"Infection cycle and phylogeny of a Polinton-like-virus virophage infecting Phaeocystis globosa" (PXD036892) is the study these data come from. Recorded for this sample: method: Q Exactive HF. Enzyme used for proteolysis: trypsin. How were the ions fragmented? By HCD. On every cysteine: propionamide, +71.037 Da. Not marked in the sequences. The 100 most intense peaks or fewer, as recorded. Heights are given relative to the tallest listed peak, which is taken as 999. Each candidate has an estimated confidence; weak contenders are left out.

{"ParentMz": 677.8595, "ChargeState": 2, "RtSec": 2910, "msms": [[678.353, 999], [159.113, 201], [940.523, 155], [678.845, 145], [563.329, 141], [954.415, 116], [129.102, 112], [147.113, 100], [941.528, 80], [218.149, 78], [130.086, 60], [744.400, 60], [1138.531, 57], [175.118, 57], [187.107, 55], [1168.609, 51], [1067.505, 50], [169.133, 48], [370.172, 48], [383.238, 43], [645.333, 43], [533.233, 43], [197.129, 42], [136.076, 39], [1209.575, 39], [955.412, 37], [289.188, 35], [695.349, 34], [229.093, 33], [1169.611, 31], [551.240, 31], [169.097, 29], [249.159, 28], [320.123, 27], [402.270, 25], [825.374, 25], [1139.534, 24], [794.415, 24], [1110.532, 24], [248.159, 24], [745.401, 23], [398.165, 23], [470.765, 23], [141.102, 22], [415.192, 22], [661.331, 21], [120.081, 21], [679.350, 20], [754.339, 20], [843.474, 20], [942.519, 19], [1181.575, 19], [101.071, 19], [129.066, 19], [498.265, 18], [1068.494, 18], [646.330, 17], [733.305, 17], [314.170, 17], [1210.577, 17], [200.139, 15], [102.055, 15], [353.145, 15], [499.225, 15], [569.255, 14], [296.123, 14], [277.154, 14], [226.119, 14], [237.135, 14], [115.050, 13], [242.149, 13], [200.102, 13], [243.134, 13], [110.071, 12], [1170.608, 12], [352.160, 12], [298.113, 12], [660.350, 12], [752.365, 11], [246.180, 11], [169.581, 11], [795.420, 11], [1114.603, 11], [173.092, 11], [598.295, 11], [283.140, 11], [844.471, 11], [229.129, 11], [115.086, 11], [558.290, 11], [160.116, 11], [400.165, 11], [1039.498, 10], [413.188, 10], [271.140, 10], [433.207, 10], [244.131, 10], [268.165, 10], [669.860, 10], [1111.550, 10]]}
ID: SVGGNPVVFDHVK
Match confidence: secure, 99%
Mods: none
Molecular formula: C61H95N17O18
Calculated mass: 1353.7041 Da
Matched intensity: 33%
Bonds covered: 10 of 12
Protein: glutamate-1-semialdehyde 2,1-aminomutase (PANT1444_LOCUS16460, A0A7S0F5C6)
Position in protein: 75-87
Residues the ladder does not order: S1-V2, G4-N5
Peak assignments:
147.11  y1
246.18  y2
383.24  y3
498.27  y4
645.33  y5
744.40  y6
843.47  y7
940.52  y8
470.77  y8++
1168.61  y11
187.11  b2
244.13  b3
415.19  b5
129.10  y1-H2O
130.09  y1-NH3
169.10  b2-H2O
226.12  b3-H2O
283.14  b4-H2O
398.17  b5-NH3
159.11  a2
229.09  internal GGN
352.16  internal DHV
499.23  internal VFDH
558.29  internal PVVFD
695.35  internal PVVFDH
110.07  imm H
120.08  imm F
160.12  a2 isotope
646.33  y5 isotope
745.40  y6 isotope
844.47  y7 isotope
941.53  y8 isotope
1169.61  y11 isotope
1170.61  y11 2nd isotope